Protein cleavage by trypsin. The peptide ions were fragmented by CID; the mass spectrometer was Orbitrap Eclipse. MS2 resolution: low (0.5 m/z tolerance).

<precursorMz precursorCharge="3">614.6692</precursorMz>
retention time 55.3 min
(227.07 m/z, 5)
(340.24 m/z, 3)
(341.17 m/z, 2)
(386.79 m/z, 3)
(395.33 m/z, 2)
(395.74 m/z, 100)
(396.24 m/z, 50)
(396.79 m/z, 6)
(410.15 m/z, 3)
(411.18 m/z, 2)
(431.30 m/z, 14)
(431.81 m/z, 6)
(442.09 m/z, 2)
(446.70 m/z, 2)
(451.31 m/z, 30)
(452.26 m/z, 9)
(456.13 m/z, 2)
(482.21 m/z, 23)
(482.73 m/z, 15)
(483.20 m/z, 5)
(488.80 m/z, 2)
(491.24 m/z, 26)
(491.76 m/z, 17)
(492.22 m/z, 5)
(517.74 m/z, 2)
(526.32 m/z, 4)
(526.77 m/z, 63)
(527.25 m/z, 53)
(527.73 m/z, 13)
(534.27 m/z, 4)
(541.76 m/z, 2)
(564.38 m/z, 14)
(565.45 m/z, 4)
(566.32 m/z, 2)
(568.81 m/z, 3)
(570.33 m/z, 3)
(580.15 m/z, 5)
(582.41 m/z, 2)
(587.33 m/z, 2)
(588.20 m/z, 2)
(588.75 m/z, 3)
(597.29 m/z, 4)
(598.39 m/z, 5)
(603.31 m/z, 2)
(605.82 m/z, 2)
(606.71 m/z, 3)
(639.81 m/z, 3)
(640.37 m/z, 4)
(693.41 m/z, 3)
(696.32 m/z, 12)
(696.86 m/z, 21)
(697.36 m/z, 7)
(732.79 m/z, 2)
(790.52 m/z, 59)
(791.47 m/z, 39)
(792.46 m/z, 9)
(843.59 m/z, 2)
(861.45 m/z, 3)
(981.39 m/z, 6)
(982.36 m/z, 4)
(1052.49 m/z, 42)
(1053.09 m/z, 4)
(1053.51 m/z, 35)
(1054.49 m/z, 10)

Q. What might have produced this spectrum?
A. [TMTpro]-GTAEC[Carbamidomethyl]SAAPELK[TMTpro] [very strong]

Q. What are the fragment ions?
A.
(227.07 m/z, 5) n/a
(340.24 m/z, 3) n/a
(341.17 m/z, 2) n/a
(386.79 m/z, 3) n/a
(395.33 m/z, 2) n/a
(395.74 m/z, 100) y4^2
(396.24 m/z, 50) n/a
(396.79 m/z, 6) n/a
(410.15 m/z, 3) n/a
(411.18 m/z, 2) n/a
(431.30 m/z, 14) y5^2
(431.81 m/z, 6) n/a
(442.09 m/z, 2) n/a
(446.70 m/z, 2) n/a
(451.31 m/z, 30) y1
(452.26 m/z, 9) y1 13C
(456.13 m/z, 2) n/a
(482.21 m/z, 23) b7-H2O^2
(482.73 m/z, 15) n/a
(483.20 m/z, 5) n/a
(488.80 m/z, 2) n/a
(491.24 m/z, 26) b7^2
(491.76 m/z, 17) n/a
(492.22 m/z, 5) n/a
(517.74 m/z, 2) n/a
(526.32 m/z, 4) n/a
(526.77 m/z, 63) b8^2
(527.25 m/z, 53) n/a
(527.73 m/z, 13) n/a
(534.27 m/z, 4) b3
(541.76 m/z, 2) n/a
(564.38 m/z, 14) y2
(565.45 m/z, 4) y2 13C
(566.32 m/z, 2) n/a
(568.81 m/z, 3) n/a
(570.33 m/z, 3) n/a
(580.15 m/z, 5) n/a
(582.41 m/z, 2) n/a
(587.33 m/z, 2) n/a
(588.20 m/z, 2) n/a
(588.75 m/z, 3) n/a
(597.29 m/z, 4) n/a
(598.39 m/z, 5) n/a
(603.31 m/z, 2) n/a
(605.82 m/z, 2) n/a
(606.71 m/z, 3) n/a
(639.81 m/z, 3) b10^2
(640.37 m/z, 4) n/a
(693.41 m/z, 3) y3
(696.32 m/z, 12) b11^2
(696.86 m/z, 21) n/a
(697.36 m/z, 7) n/a
(732.79 m/z, 2) n/a
(790.52 m/z, 59) y4
(791.47 m/z, 39) n/a
(792.46 m/z, 9) n/a
(843.59 m/z, 2) n/a
(861.45 m/z, 3) y5
(981.39 m/z, 6) b7
(982.36 m/z, 4) b7 13C
(1052.49 m/z, 42) b8
(1053.09 m/z, 4) n/a
(1053.51 m/z, 35) n/a
(1054.49 m/z, 10) n/a

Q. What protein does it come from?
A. Putative secreted protein (KY5_6592c, A0A291QIJ2), residues 249 to 260.